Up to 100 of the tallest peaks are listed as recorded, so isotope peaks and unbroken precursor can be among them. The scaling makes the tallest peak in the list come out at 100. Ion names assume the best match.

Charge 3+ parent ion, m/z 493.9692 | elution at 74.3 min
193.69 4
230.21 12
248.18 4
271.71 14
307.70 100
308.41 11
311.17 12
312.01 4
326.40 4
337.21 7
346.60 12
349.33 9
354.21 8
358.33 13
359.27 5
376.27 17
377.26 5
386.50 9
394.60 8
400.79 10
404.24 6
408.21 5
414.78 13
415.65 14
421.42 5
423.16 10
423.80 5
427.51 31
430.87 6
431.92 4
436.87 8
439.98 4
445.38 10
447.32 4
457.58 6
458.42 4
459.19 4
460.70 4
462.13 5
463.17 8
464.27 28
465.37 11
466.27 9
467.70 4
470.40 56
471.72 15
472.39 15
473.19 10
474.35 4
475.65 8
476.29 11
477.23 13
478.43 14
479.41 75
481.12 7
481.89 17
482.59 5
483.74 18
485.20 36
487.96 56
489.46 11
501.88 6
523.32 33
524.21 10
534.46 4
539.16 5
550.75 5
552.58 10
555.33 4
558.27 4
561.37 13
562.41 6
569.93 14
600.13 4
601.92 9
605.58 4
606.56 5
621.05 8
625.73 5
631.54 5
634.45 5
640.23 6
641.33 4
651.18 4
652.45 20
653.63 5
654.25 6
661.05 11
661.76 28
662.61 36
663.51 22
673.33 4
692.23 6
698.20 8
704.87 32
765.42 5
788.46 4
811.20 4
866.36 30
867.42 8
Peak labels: 376.27 [y1]; 523.32 [y2]; 652.45 [y3]; 765.42 [y4]; 866.36 [y5]; 307.70 [b3++]; 414.78 [b5++]; 479.41 [b6++]; 349.33 [b4-H2O++]; 470.40 [b6-H2O++]; 487.96 [precursor-H2O+++]; 377.26 [y1 isotope]; 524.21 [y2 isotope]; 653.63 [y3 isotope]; 867.42 [y5 isotope]
Suggested sequence: [+229.1629]-RLDTLEFK[+229.1629]
Match confidence: almost certain, 99%
Chemical formula: C62[13C]8H116N14[15N]2O18; Precursor error: -0.3 ppm; Cleavages seen: 5 of 7; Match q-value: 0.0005; Protein match: Lysine-specific demethylase RSBN1L (RSBN1L, Q6PCB5); Observed mass: 1478.886 Da; Stretches of unproven order: R1-D3

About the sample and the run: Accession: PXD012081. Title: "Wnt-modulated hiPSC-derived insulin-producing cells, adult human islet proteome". Origin (species): Homo sapiens. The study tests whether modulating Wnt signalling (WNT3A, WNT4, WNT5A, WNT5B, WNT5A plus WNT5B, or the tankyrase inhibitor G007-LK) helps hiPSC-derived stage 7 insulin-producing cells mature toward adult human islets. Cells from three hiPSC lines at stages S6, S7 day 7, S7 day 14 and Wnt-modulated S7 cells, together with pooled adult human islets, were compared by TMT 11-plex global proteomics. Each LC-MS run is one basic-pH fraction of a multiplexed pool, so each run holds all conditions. The sample: run type: fraction series; material: hiPSC-derived pancreatic endocrine cells and adult pancreatic islets (mixed in TMT pool); extract: basic pH reversed-phase peptide fraction. Proteins were digested with trypsin. Note that the data were acquired on Orbitrap Fusion with CID fragmentation. Fragment tolerance: 0.5 m/z.